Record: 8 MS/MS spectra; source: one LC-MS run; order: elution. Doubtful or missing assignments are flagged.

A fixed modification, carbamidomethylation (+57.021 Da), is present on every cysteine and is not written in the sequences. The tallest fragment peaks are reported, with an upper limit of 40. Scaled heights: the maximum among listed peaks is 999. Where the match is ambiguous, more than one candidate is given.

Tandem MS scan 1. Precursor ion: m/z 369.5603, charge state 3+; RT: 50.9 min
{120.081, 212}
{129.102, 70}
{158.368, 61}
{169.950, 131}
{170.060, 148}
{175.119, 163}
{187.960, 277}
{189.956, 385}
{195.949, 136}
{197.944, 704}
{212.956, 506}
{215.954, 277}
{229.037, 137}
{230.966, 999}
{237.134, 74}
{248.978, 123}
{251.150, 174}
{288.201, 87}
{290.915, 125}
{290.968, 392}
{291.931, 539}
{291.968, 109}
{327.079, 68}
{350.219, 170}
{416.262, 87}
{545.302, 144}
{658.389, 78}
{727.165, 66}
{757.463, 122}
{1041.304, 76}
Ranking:
1. VLHVLEQIR (strong)
Monoisotopic mass: 1105.6608 Da
Matched intensity: 13%
Bonds covered: 6 of 8
From protein: Adenomatous polyposis coli protein 2 (APC2, O95996)
Marked peaks:
mz,ion
175.119,y1
288.201,y2
416.262,y3
545.302,y4
658.389,y5
757.463,y6
350.219,b3

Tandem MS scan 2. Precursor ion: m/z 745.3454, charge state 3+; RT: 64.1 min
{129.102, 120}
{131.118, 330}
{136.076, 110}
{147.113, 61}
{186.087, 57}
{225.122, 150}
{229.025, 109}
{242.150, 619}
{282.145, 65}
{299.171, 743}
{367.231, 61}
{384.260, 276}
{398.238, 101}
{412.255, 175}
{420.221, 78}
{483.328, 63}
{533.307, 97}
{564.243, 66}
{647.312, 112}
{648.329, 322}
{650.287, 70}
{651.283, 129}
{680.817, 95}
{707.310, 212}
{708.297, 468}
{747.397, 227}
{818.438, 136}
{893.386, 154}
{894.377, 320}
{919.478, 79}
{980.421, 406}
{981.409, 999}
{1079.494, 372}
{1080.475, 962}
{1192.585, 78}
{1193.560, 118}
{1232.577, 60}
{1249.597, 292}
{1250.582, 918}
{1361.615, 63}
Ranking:
1. SKNAFDYSEGTDTAVDLTSGR (strong)
Monoisotopic mass: 2233.0135 Da
Matched intensity: 11%
Bonds covered: 7 of 20
From protein: Protein piccolo (PCLO, Q9Y6V0)
Marked peaks:
mz,ion
420.221,y4
533.307,y5
648.329,y6
747.397,y7
818.438,y8
919.478,y9
1192.585,y12
136.076,imm Y
Likely interfering peptide: LQGIVSWGSGCAQK [z=2] - y1 147.113, b2 242.150, b3 299.171, b4 412.255, y7 707.310, y9 980.421, y10 1079.494, y12 1249.597

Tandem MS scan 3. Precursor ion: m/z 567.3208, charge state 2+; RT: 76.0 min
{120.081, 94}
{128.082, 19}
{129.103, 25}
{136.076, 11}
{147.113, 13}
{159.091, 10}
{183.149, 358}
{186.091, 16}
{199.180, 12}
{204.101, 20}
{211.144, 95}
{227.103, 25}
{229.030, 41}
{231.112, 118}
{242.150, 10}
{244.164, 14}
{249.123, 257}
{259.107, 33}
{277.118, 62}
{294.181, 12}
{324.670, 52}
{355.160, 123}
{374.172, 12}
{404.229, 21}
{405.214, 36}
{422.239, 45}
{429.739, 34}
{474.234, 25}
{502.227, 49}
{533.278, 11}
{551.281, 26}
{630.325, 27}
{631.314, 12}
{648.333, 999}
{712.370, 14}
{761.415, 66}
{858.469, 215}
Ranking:
1. KLMLKEDTR (moderate)
Marked peaks:
mz,ion
648.333,y5
324.670,y5++
761.415,y6
858.469,b7
429.739,b7++
374.172,y3-NH3
502.227,y4-H2O
630.325,y5-H2O
631.314,y5-NH3

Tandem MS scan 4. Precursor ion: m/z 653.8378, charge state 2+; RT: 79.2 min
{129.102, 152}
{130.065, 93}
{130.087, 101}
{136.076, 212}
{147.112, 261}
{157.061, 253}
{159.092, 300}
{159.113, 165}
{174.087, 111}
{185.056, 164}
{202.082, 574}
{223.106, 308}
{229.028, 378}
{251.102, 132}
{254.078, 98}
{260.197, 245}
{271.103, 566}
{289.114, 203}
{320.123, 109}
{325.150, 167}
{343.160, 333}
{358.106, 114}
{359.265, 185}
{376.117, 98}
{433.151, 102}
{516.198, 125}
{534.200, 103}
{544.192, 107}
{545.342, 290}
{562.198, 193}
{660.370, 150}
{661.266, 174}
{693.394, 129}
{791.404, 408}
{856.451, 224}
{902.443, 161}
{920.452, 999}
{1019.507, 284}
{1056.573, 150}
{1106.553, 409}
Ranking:
1. SYSIYFQALSK (strong)
Monoisotopic mass: 1305.6605 Da
Matched intensity: 19%
Bonds covered: 4 of 10
From protein: Receptor-type tyrosine-protein phosphatase T (PTPRT, O14522)
Marked peaks:
mz,ion
147.112,y1
693.394,y6
856.451,y7
1056.573,y9
251.102,b2
129.102,y1-H2O
130.087,y1-NH3
320.123,b3-H2O
223.106,a2
136.076,imm Y
Likely interfering peptide: SNSVEMDWVLK [z=2] - b2 202.082, y2 260.197, b3 289.114, y3 359.265, y4 545.342, y5 660.370, y6 791.404, y7 920.452, y9 1106.553

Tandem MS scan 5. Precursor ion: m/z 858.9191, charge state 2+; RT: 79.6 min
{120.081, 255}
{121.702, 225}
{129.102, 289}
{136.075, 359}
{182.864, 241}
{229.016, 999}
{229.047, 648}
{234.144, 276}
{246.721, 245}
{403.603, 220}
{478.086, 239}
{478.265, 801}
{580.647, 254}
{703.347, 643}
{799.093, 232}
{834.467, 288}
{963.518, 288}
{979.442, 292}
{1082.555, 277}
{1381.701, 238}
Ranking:
1. [Gln->pyro-Glu]-QLSPDTEEDKLPFSK (strong)
Monoisotopic mass: 1715.8254 Da
Matched intensity: 39%
Bonds covered: 5 of 14
From protein: Kinase suppressor of Ras 2 (KSR2, Q6VAB6)
Marked peaks:
mz,ion
234.144,y2
478.265,y4
834.467,y7
963.518,y8
703.347,y12++
129.102,y1-H2O
120.081,imm F

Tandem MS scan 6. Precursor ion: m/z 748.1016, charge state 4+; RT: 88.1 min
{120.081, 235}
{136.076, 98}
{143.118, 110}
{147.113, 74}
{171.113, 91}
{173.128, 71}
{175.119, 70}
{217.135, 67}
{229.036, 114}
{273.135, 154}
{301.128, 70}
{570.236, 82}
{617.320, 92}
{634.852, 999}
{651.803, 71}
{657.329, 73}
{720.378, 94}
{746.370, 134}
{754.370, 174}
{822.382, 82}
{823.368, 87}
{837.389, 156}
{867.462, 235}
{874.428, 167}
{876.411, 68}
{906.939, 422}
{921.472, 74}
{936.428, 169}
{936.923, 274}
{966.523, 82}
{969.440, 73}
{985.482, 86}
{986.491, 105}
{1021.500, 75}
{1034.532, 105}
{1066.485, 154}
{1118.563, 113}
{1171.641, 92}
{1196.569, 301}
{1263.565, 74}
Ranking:
1. RIDEDESKDITPEDLDPFQEALEER (strong)
Monoisotopic mass: 2988.3836 Da
Matched intensity: 25%
Bonds covered: 8 of 24
From protein: Myelin transcription factor 1-like protein (MYT1L, Q9UL68)
Marked peaks:
mz,ion
175.119,y1
617.320,y5
746.370,y6
874.428,y7
1021.500,y8
1118.563,y9
651.803,b11++
822.382,b14++
936.428,b16++
120.081,imm F
936.923,b16++ 13C

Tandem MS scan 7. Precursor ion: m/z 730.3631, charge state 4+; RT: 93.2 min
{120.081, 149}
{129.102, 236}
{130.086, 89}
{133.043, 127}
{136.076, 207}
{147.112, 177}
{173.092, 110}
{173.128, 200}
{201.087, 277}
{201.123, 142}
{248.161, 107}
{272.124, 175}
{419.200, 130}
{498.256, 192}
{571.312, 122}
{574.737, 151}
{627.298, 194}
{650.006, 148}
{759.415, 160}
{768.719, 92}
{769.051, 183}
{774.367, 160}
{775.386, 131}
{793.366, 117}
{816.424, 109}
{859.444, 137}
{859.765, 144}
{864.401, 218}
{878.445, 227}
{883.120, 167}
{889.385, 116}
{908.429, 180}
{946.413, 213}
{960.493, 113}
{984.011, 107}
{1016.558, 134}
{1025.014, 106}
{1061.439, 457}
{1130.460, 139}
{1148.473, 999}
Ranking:
1. GDVAEGDLIEHFSQFGTVEKAEIIADK (strong)
Monoisotopic mass: 2917.4345 Da
Matched intensity: 24%
Bonds covered: 8 of 26
From protein: Heterogeneous nuclear ribonucleoprotein A0 (HNRNPA0, Q13151)
Marked peaks:
mz,ion
147.112,y1
759.415,y7
1016.558,y9
960.493,y17++
1025.014,y18++
816.424,y22+++
859.444,y23+++
883.120,y24+++
272.124,b3
129.102,y1-H2O
130.086,y1-NH3
120.081,imm F

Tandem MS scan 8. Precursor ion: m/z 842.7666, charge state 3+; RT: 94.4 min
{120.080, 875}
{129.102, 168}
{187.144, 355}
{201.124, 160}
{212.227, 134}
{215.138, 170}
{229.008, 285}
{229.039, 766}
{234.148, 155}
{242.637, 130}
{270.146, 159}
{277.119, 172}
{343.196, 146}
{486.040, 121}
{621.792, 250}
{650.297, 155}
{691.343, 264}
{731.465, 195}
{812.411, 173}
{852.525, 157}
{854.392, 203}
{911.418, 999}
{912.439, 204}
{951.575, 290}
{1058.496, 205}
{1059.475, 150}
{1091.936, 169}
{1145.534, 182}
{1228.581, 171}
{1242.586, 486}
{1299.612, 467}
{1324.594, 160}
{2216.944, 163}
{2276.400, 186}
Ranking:
1. EVLKLPTAVFEGPSFGYTEQSAR (strong)
Monoisotopic mass: 2525.2802 Da
Matched intensity: 56%
Bonds covered: 9 of 22
From protein: Dystrobrevin alpha (DTNA, Q9Y4J8)
Marked peaks:
mz,ion
691.343,y6
854.392,y7
911.418,y8
1058.496,y9
1145.534,y10
1242.586,y11
621.792,y11++
1299.612,y12
650.297,y12++
852.525,b8
951.575,b9
201.124,a2
270.146,int(PTA)
277.119,int(FE)
120.080,imm F

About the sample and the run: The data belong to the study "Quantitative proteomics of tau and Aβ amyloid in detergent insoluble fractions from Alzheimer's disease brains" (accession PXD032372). Origin (species): Homo sapiens. Conditions of this sample: material: frontal cortex; clinical group: Alzheimer's disease. The digest was prepared with trypsin. Spectra were recorded on Orbitrap Eclipse using HCD fragmentation.